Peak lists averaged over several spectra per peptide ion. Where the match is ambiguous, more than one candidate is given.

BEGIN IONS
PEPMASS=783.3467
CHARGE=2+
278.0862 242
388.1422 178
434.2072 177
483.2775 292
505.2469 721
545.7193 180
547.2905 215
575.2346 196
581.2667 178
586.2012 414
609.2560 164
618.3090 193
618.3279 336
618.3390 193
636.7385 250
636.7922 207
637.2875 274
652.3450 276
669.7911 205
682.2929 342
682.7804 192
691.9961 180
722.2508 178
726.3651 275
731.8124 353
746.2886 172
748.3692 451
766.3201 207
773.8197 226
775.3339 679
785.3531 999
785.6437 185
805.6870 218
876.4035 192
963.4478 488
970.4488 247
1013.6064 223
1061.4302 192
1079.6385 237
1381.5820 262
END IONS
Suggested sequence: NASNSESEEIAQMR, fairly high
Mods: none; Calculated mass: 1564.6787 Da; Matched intensity: 25%; Stretches of unproven order: N1-E6, Q12-R14
Peaks accounted for:
- 434.2072: y3
- 505.2469: y4
- 618.3390: y5
- 876.4035: y7
- 963.4478: y8
- 1061.4302: b10
- 581.2667: y10-H2O 2+
- 682.2929: y12-NH3 2+
- 586.2012: b6-NH3

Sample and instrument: Biological source: Zea mays. Fragmentation: CID.